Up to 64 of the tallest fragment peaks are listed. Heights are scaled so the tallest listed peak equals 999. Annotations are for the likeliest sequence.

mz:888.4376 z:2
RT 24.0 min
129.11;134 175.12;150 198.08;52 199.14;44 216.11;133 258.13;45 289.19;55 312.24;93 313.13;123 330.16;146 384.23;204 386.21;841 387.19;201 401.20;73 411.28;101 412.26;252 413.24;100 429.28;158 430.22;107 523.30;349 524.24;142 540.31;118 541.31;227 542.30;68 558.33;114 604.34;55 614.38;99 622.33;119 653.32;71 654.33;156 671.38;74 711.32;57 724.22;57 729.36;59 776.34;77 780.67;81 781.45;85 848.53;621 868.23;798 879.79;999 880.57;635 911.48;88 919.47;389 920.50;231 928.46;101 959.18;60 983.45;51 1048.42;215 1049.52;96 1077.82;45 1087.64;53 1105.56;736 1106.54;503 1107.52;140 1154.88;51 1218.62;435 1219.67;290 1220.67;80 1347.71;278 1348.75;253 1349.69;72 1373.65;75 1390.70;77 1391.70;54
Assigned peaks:
175.12	y1
289.19	y3
386.21	y4
523.30	y5
622.33	y6
848.53	y8
919.47	y9
1048.42	y10
1105.56	y11
1218.62	y12
1347.71	y13
216.11	b2
330.16	b3
429.28	b4
558.33	b5
671.38	b6
928.46	b9
1390.70	b13
604.34	y6-H2O
1087.64	y11-H2O
198.08	b2-H2O
312.24	b3-H2O
313.13	b3-NH3
411.28	b4-H2O
412.26	b4-NH3
540.31	b5-H2O
541.31	b5-NH3
653.32	b6-H2O
654.33	b6-NH3
711.32	b7-NH3
911.48	b9-NH3
1373.65	b13-NH3
401.20	a4
879.79	precursor-H2O++
387.19	y4 isotope
524.24	y5 isotope
542.30	b5-NH3 isotope
920.50	y9 isotope
1049.52	y10 isotope
1106.54	y11 isotope
1219.67	y12 isotope
1348.75	y13 isotope
1391.70	b13 isotope
Top candidate: QSNVELGEAPEVHPGGR (0.99)
Modifications: none
Elemental formula: C74H118N24O27
Precursor mass error: +0.5 ppm
Bond coverage: 13 of 16
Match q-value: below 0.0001
Protein: Shroom3 protein (Shroom3, B7ZNA0)
Residues: 674-690
Order taken from the database: Q1-S2, P10-E11

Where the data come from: Origin (species): Mus musculus. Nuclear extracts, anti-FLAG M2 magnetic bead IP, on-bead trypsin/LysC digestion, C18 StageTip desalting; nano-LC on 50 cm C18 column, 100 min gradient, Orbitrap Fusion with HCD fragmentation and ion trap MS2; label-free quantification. Recorded for this sample: strain: TX1072 female embryonic stem cell line or derived clone; material: embryonic stem cell nuclear extract; extract: anti-FLAG immunoprecipitation, on-bead digest. Proteolytic enzyme: trypsin. Acquisition details: instrument Orbitrap Fusion, fragmentation HCD. Fragment m/z values are accurate only to about 0.5.